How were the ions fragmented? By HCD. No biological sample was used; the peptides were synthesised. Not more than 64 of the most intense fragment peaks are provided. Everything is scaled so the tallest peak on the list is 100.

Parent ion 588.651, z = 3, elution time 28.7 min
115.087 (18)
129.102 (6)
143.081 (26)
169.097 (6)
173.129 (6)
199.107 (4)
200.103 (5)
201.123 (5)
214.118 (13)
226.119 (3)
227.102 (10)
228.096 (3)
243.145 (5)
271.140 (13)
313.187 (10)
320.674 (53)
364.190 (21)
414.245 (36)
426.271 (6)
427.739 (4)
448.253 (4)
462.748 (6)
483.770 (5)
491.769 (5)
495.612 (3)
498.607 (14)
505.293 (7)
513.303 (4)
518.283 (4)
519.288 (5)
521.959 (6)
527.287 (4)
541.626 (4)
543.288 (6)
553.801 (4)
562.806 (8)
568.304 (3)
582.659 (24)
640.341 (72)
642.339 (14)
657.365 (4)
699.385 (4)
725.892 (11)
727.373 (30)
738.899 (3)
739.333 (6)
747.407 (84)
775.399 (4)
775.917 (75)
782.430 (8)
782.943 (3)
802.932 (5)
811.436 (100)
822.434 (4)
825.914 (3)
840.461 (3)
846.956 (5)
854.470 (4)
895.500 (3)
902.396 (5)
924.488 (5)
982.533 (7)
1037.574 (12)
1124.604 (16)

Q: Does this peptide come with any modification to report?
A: Modifications to report: none.

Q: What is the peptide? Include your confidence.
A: AAAGPLARDTLSPEPAAR
Estimated confidence: 99%

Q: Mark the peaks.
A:
a2: 115.087
b2: 143.081
int. PA: 169.097
int. LS-CO: 173.129
int. PE-CO: 199.107
int. AAG: 200.103
int. LS: 201.123
b3: 214.118
int. AGP: 226.119
int. PE: 227.102
a4: 243.145
b4: 271.140
y6²⁺: 320.674
y7²⁺: 364.190
y4: 414.245
b10²⁺: 462.748
b11²⁺: 519.288
y5: 543.288
b12-H2O²⁺: 553.801
b12²⁺: 562.806
y6: 640.341
y12²⁺: 642.339
y7: 727.373
y14-NH3²⁺: 738.899
y14²⁺: 747.407
y15²⁺: 775.917
y16²⁺: 811.436
y8: 840.461
y17²⁺: 846.956
b10: 924.488
b11: 1037.574
b12: 1124.604

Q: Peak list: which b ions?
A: b2, b3, b4, b10, b11 and b12.

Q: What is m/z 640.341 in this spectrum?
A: The signal at m/z 640.341 is annotated y6: the last 6 residues (PEPAAR), charge 1+.

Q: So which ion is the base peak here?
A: The peak at m/z 811.436 comes from y16²⁺, that is, the last 16 residues (AGPLARDTLSPEPAAR), charge 2+.

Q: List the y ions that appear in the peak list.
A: y4, y5, y6, y7, y8, y12, y14, y15, y16 and y17.